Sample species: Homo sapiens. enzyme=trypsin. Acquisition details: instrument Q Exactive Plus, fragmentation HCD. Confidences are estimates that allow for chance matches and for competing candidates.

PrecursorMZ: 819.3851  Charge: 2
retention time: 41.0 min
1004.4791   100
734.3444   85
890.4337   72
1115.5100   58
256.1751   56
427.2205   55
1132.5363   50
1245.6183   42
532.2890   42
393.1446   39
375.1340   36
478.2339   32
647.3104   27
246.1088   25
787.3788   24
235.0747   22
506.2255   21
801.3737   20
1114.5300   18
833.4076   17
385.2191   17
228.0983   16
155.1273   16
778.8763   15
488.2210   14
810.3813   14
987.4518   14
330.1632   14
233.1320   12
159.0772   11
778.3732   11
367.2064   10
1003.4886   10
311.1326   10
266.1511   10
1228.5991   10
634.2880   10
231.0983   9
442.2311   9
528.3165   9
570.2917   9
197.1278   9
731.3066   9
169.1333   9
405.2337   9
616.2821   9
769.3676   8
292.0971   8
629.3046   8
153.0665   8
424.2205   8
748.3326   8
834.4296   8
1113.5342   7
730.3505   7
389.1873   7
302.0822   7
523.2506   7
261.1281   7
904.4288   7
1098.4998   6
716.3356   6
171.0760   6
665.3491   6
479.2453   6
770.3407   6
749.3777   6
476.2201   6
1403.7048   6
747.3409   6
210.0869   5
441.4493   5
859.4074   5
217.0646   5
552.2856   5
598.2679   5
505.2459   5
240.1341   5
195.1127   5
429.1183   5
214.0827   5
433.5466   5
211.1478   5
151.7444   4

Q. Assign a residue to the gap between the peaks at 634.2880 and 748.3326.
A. Observed difference: 114.0446. Matching residue: asparagine (N). Residue mass: 114.0429.

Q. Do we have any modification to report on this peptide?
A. Yes, it bears oxidation on M4 and a heavy SILAC label on K15.

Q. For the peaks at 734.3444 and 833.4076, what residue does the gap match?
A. For a gap of 99.0632, the match is valine (V), with residue mass 99.0684.

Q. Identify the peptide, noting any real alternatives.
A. TGSM[Oxidation]LQNGVSDFETK[Label:13C(6)15N(2)] [99%]

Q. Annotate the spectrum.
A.
- y1, 155.1273
- y2, 256.1751
- y3, 385.2191
- y4, 532.2890
- y5, 647.3104
- y6, 734.3444
- y7, 833.4076
- y8, 890.4337
- y9, 1004.4791
- y10, 1132.5363
- y11, 1245.6183
- b2, 159.0772
- b3, 246.1088
- b4, 393.1446
- b5, 506.2255
- b6, 634.2880
- b7, 748.3326
- b9, 904.4288
- y3-H2O, 367.2064
- y5-H2O, 629.3046
- y6-H2O, 716.3356
- y9-NH3, 987.4518
- y10-H2O, 1114.5300
- y10-NH3, 1115.5100
- y11-NH3, 1228.5991
- b3-H2O, 228.0983
- b4-H2O, 375.1340
- b5-CH4SO, 442.2311
- b5-H2O, 488.2210
- b6-CH4SO, 570.2917
- b6-H2O, 616.2821
- b7-NH3, 731.3066
- a5, 478.2339
- parent-CH4SO++, 787.3788
- parent-H2O++, 810.3813
- internal SM[Oxidation]-H2O, 217.0646
- internal ET, 231.0983
- internal M[Oxidation]L-CO, 233.1320
- internal SM[Oxidation], 235.0747
- internal M[Oxidation]L, 261.1281
- internal GSM[Oxidation], 292.0971
- internal M[Oxidation]LQ, 389.1873
- internal SM[Oxidation]LQ, 476.2201

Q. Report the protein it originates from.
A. Spermatogenesis-associated serine-rich protein 2 (SPATS2, Q86XZ4), residues 175 to 189.

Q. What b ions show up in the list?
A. b2, b3, b4, b5, b6, b7 and b9.

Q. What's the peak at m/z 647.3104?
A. For m/z 647.3104, the assignment is y5: the last 5 residues (DFETK), charge 1+.

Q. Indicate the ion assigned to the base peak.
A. Peak m/z 1004.4791 -> y9: the last 9 residues (NGVSDFETK), charge 1+.